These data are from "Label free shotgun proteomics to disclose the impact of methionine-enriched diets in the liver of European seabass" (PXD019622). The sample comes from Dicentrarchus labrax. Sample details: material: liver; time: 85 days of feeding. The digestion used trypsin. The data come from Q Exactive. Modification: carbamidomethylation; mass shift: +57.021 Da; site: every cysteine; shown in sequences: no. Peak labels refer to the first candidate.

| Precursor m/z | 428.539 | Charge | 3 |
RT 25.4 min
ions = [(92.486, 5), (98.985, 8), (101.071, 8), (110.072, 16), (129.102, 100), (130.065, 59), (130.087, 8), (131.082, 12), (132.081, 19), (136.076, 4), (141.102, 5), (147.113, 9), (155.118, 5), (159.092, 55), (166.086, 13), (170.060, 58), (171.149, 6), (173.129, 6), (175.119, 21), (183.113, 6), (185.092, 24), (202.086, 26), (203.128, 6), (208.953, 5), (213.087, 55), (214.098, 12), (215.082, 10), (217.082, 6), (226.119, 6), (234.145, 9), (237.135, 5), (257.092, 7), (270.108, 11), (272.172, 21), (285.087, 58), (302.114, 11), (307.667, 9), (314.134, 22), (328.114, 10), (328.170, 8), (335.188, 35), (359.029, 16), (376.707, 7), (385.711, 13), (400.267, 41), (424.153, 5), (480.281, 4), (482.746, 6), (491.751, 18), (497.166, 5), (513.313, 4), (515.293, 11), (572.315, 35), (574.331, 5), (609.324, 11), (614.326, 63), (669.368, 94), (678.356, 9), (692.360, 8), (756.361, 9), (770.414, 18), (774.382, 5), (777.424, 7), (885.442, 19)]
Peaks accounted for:
m/z 159.09: imm. W
m/z 175.12: y1
m/z 270.11: int. PGD
m/z 272.17: y2
m/z 302.11: b2
m/z 314.13: int. PDT
m/z 328.11: int. DPD
m/z 328.17: y9(3+)
m/z 335.19: y6(2+)
m/z 376.71: y7-H2O(2+)
m/z 385.71: y7(2+)
m/z 400.27: y3
m/z 482.75: y9-H2O(2+)
m/z 491.75: y9(2+)
m/z 515.29: y4
m/z 572.32: y5
m/z 669.37: y6
m/z 770.41: y7
m/z 885.44: y8
Potential peptides:
1) WDPDTPGDKPR [99%]
Mods: none
Molecular formula: C56H82N16O19
Intensity explained: 38%
Bonds covered: 9 of 10
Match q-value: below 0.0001
Measured neutral mass: 1282.595 Da
Order not shown by the fragments: W1-D2